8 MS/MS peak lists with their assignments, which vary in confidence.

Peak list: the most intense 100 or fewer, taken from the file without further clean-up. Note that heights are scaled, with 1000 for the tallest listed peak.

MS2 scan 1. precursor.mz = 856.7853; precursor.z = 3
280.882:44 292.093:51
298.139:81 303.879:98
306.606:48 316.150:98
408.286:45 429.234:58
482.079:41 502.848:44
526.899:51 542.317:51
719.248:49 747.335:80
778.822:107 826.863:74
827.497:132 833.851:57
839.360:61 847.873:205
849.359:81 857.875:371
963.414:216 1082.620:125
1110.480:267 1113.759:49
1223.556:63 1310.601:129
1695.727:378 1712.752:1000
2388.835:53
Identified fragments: 827.497 [y8] | 1082.620 [y11] | 316.150 [b3] | 298.139 [b3-18] | 429.234 [b4] | 542.317 [b5]
Proposed peptides:
1. DTVIISNTPTDTLDPASPLVNLGSK (60%)
Measured neutral mass: 2567.334 Da

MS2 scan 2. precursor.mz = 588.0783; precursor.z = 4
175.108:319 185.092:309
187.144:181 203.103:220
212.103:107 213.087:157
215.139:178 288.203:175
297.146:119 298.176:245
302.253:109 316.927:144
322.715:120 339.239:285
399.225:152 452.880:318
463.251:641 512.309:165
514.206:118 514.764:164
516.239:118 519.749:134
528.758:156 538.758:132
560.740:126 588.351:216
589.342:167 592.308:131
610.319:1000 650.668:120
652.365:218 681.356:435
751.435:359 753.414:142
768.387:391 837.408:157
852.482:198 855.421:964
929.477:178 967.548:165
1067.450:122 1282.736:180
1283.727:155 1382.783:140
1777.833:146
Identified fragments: 610.319 [y6] | 855.421 [y9] | 463.251 [y5] | 681.356 [y7] | 768.387 [y8] | 175.108 [y3^2] | 185.092 [b2-18] | 339.239 [int(PLK)] | 298.176 [b3-18] | 203.103 [b2] | 652.365 [int(PLKPTD)] | 187.144 [int(TL-28)] | 1282.736 [b12] | 215.139 [int(TL)] | 512.309 [b5-18] | 837.408 [y9-18] | 399.225 [b4-18] | 592.308 [y6-18] | 297.146 [y6-17^2]
Proposed peptides:
1. TTLTLTPLKPTDVLSSAFGGTTK (90%)
Elemental formula: C105H177N25O35 | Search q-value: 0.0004 | Measured neutral mass: 2348.284 Da | Residues the ladder does not order: L3-D12, V13-L14, T21-K23

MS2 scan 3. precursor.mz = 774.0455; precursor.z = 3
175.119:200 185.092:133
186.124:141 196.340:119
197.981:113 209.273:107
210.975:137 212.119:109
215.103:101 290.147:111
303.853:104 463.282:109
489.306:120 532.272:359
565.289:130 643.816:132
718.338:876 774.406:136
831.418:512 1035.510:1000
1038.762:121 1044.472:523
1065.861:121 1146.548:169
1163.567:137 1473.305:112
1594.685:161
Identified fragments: 1035.510 [y9] | 718.338 [y6] | 1044.472 [b9] | 831.418 [y7] | 532.272 [y4] | 175.119 [y1] | 1146.548 [y10-17] | 186.124 [b2] | 1163.567 [y10] | 290.147 [y2]
Proposed peptides:
1. GKTDYHIDNIQGFIADLEDR (90%)
Elemental formula: C101H154N28O35 | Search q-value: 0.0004 | Measured neutral mass: 2319.115 Da | Residues the ladder does not order: G1-K2, T3-N9, G12-F13, A15-D16, L17-E18

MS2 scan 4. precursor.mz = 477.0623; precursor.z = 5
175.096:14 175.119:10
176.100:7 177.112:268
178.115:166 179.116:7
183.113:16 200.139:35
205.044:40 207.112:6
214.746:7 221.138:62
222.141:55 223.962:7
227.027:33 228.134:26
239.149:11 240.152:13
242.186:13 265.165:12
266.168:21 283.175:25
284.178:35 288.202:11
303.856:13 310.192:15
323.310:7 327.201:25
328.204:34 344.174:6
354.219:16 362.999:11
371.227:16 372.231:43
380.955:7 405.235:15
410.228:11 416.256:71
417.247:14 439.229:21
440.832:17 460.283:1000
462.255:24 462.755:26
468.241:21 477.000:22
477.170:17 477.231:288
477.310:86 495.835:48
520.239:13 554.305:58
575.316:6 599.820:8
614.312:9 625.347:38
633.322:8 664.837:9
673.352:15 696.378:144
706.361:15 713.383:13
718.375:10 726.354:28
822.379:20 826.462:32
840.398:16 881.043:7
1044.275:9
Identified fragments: 177.112 [b3-18^2] | 696.378 [y6] | 554.305 [y4] | 625.347 [y5] | 826.462 [b7] | 462.755 [y8^2 13C] | 462.255 [y8^2] | 371.227 [b3] | 405.235 [y7^2] | 673.352 [b11^2] | 417.247 [y3] | 520.239 [int(KDEF)] | 242.186 [b2] | 713.383 [b6] | 288.202 [y2] | 175.119 [y1] | 614.312 [b5] | 664.837 [b11-17^2] | 599.820 [b10^2]
Proposed peptides:
1. LKEQDVIKDEFINIAAHELR (99%)
Elemental formula: C106H173N29O33 | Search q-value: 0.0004 | Measured neutral mass: 2380.275 Da | Residues the ladder does not order: L1-K2, Q4-D5, K8-E10

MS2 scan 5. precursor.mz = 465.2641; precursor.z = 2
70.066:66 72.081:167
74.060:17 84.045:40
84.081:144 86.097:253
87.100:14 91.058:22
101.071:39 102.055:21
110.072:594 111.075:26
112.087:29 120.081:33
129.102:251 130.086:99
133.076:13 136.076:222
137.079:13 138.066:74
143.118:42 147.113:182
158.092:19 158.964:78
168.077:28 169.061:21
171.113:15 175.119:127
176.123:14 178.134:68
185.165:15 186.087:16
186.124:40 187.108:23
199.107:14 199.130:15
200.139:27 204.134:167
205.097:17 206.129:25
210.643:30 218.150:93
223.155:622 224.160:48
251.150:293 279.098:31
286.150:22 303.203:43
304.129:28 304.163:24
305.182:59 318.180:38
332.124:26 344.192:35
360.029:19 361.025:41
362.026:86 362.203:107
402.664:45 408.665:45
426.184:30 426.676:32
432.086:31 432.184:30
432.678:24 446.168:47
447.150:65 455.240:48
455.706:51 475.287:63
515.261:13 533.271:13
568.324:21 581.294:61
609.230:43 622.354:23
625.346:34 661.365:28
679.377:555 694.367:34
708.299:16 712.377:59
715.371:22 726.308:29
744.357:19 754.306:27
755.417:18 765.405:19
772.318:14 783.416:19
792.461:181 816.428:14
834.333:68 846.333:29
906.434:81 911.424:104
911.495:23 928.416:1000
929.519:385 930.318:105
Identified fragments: 223.155 [a2] | 110.072 [Imm-H] | 679.377 [y7] | 929.519 [prec] | 251.150 [b2] | 86.097 [Imm-L/I] | 129.102 [y1-18] | 147.113 [y1] | 792.461 [y8] | 84.081 [Imm-K-17] | 362.203 [y4] | 130.086 [y1-17] | 218.150 [y2] | 475.287 [y5] | 305.182 [y3] | 712.377 [b7] | 455.240 [b4] | 224.160 [a2 13C] | 143.118 [int(IG-28)] | 318.180 [int(IGF)] | 344.192 [y4-18] | 694.367 [b7-18] | 625.346 [b6] | 120.081 [Imm-F] | 661.365 [y7-18] | 200.139 [y2-18] | 111.075 [Imm-H 13C] | 622.354 [y6] | 568.324 [b5] | 765.405 [b8-18] | 783.416 [b8] | 755.417 [a8] | 205.097 [int(GF)] | 171.113 [int(IG)] | 87.100 [Imm-L/I 13C]
Proposed peptides:
1. HIGFIGSAK (99%)
Elemental formula: C43H68N12O11 | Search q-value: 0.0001 | Measured neutral mass: 928.514 Da | Residues the ladder does not order: none

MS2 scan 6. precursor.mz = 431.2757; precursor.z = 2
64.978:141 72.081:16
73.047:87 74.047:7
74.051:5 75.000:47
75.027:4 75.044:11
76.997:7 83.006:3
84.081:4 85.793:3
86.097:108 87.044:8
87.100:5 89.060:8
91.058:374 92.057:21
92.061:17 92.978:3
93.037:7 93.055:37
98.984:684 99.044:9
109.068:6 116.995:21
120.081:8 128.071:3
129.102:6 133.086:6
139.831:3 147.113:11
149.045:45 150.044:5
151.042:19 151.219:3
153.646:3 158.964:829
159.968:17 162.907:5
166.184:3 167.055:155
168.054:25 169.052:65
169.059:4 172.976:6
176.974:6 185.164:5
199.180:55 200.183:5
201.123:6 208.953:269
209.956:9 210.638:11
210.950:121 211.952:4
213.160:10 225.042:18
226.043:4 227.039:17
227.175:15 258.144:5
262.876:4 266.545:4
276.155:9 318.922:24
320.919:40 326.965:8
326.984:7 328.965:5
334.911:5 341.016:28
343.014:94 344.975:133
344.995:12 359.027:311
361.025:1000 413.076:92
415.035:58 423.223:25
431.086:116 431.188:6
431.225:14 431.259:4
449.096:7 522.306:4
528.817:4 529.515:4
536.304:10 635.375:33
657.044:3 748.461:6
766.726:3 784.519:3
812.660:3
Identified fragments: 86.097 [Imm-L/I] | 199.180 [a2] | 635.375 [y5] | 423.223 [y3] | 72.081 [Imm-V] | 227.175 [b2] | 147.113 [y1] | 536.304 [y4] | 276.155 [y2] | 120.081 [Imm-F] | 129.102 [y1-18] | 748.461 [y6] | 87.100 [Imm-L/I 13C] | 258.144 [y2-18] | 200.183 [a2 13C] | 84.081 [Imm-K-17]
Proposed peptides:
1. LLVLFEK (85%)
Elemental formula: C43H72N8O10 | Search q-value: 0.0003 | Measured neutral mass: 860.537 Da | Residues the ladder does not order: none

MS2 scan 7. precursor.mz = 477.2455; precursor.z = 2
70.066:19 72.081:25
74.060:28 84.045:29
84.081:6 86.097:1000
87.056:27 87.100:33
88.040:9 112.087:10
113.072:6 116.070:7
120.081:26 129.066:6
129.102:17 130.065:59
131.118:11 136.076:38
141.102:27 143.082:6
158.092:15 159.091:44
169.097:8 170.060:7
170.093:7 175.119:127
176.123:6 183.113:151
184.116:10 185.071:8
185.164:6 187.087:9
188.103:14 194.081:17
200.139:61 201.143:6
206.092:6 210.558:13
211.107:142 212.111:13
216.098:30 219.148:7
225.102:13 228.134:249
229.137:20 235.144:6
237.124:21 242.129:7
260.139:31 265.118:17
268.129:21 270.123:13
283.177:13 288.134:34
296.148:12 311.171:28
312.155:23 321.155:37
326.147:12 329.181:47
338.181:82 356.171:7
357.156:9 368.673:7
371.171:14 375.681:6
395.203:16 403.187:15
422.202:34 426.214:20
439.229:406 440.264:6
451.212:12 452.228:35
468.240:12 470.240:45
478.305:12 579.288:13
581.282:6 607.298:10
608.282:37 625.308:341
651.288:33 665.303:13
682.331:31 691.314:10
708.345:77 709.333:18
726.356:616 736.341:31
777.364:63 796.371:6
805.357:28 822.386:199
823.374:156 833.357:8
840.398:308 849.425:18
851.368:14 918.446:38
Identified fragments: 86.097 [Imm-L/I] | 726.356 [y5] | 439.229 [y3] | 625.308 [y4] | 840.398 [y6] | 228.134 [b2] | 822.386 [y6-18] | 823.374 [y6-17] | 211.107 [b2-17] | 175.119 [y1] | 338.181 [y2] | 708.345 [y5-18] | 200.139 [a2] | 329.181 [b3] | 159.091 [Imm-W] | 136.076 [Imm-Y] | 321.155 [y2-17] | 608.282 [y4-17] | 288.134 [int(TW)] | 422.202 [y3-17] | 87.100 [Imm-L/I 13C] | 260.139 [int(TW-28)] | 216.098 [int(NT)] | 74.060 [Imm-T] | 311.171 [b3-18] | 87.056 [Imm-N] | 312.155 [b3-17] | 237.124 [int(TY-28)] | 229.137 [b2 13C] | 709.333 [y5-17] | 265.118 [int(TY)] | 158.092 [y1-17] | 188.103 [int(NT-28)] | 270.123 [int(TW-18)] | 212.111 [b2-17 13C] | 468.240 [prec-18^2] | 607.298 [y4-18] | 112.087 [Imm-R-17] | 201.143 [a2 13C] | 176.123 [y1 13C]
Proposed peptides:
1. LNTWTYR (99%)
Elemental formula: C44H64N12O12 | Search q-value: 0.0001 | Measured neutral mass: 952.476 Da | Residues the ladder does not order: none

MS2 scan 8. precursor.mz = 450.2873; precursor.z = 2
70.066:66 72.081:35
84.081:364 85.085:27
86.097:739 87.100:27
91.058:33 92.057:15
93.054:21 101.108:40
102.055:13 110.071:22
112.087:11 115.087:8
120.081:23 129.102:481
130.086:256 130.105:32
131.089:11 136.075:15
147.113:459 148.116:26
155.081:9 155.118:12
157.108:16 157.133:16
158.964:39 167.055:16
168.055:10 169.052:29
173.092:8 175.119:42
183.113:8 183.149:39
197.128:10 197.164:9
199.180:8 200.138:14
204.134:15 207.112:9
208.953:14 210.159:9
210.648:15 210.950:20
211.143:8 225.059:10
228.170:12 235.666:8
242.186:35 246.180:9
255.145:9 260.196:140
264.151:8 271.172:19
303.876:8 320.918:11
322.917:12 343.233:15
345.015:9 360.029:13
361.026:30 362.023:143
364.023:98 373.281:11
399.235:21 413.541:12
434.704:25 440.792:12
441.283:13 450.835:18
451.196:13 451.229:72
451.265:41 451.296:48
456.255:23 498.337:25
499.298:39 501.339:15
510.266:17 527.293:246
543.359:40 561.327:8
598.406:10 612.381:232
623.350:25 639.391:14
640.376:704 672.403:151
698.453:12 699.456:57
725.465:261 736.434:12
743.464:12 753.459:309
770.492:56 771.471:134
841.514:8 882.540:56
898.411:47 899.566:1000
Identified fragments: 899.566 [prec] | 86.097 [Imm-L/I] | 640.376 [b6] | 129.102 [y1-18] | 147.113 [y1] | 84.081 [Imm-K-17] | 753.459 [b7] | 725.465 [a7] | 130.086 [y1-17] | 527.293 [b5] | 612.381 [a6] | 260.196 [y2] | 101.108 [Imm-K] | 499.298 [a5] | 242.186 [y2-18] | 130.105 [y1-18 13C] | 87.100 [Imm-L/I 13C] | 85.085 [Imm-K-17 13C] | 148.116 [y1 13C] | 623.350 [b6-17] | 456.255 [b4] | 399.235 [b3] | 510.266 [b5-17] | 501.339 [y5] | 441.283 [prec-18^2] | 102.055 [Imm-E] | 743.464 [y7] | 736.434 [b7-17] | 112.087 [Imm-R-17] | 373.281 [y3] | 131.089 [y1-17 13C] | 255.145 [b5-18^2] | 264.151 [b5^2]
Proposed peptides:
1. RIEGALLK (99%)
Elemental formula: C40H74N12O11 | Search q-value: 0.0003 | Measured neutral mass: 898.560 Da | Residues the ladder does not order: I2-E3

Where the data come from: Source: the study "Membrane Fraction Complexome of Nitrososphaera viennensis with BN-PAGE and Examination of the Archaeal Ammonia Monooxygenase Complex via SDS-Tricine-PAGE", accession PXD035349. Organism of origin: Nitrososphaera viennensis EN76. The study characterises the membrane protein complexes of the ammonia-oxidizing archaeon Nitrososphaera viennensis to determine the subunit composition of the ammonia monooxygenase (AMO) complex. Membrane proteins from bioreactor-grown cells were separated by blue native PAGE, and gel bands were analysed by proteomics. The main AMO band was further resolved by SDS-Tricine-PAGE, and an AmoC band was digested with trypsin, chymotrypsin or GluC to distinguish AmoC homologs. Enzymatic digestion was performed using trypsin. MS used: Q Exactive HF. The software merged each recognised isotope cluster into one peak at charge 1.